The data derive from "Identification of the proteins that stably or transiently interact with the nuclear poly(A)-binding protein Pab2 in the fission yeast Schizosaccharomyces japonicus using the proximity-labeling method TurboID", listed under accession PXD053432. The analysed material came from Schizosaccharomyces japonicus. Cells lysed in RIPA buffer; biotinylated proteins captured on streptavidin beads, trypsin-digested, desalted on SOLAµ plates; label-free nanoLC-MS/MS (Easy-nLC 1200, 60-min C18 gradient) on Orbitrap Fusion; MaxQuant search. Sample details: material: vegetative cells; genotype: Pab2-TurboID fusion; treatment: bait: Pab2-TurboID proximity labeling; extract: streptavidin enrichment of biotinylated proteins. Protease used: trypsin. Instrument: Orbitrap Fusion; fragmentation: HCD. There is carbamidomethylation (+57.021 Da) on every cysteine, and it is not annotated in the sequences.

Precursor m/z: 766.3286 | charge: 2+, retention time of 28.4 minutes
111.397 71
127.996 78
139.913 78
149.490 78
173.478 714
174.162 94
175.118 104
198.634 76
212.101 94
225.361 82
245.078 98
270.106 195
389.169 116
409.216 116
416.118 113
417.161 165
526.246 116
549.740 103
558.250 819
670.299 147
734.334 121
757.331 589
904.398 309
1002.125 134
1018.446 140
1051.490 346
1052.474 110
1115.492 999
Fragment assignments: 175.118 -> y1 +R | 409.216 -> y3 +YA | 670.299 -> y5 +NM(ox) | 757.331 -> y6 +S | 904.398 -> y7 +F | 1018.446 -> y8 +N | 1115.492 -> y9 +P | 558.250 -> y9++ | 417.161 -> b4 | 1051.490 -> y9-CH4SO | 549.740 -> y9-NH3++ | 270.106 -> b3-H2O | 389.169 -> a4 | 212.101 -> int. PN | 245.078 -> int. DE
Hits:
#1 ATDEPNFSNM(ox)YAR (high)
Modified residues: oxidation on M10 | Calculated monoisotopic mass: 1530.6409 Da | Mass error: +1.1 ppm | Share of listed intensity explained: 70% | Protein's organism: Schizosaccharomyces japonicus | Neutral mass: 1530.643 Da | Residues whose order the peaks leave open: A1-E4, N9-M10, Y11-A12